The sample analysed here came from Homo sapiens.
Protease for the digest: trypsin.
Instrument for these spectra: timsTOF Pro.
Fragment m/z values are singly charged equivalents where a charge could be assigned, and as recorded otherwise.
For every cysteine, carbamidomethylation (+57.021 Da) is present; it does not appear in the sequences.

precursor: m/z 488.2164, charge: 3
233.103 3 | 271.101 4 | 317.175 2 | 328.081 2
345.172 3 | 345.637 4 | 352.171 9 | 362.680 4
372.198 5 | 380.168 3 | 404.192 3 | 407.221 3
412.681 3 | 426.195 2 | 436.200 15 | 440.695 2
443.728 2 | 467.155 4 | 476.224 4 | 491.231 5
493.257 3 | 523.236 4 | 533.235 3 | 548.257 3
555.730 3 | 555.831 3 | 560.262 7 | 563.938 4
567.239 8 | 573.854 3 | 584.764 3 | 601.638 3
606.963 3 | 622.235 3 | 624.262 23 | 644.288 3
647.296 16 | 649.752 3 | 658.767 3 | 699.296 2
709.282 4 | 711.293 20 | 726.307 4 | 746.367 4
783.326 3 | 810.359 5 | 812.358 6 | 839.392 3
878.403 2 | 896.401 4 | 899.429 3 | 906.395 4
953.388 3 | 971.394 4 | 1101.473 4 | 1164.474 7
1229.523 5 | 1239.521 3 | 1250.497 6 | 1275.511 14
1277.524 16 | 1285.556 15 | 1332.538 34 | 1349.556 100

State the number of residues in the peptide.
It contains 14 residues.

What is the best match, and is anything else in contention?
1. IGQGHCVSGMGM[Oxidation]GR - 0.98

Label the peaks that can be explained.
436.20: y4, 567.24: y5, 624.26: y6, 711.29: y7, 810.36: y8, 1164.47: y11, 1349.56: y13, 493.26: b5, 839.39: b8, 896.40: b9, 372.20: y4-CH4SO, 560.26: y6-CH4SO, 647.30: y7-CH4SO, 746.37: y8-CH4SO, 906.40: y9-CH4SO, 1275.51: y12-NH3, 1285.56: y13-CH4SO, 1332.54: y13-NH3, 476.22: b5-NH3, 878.40: b9-H2O, 380.17: int. GQGH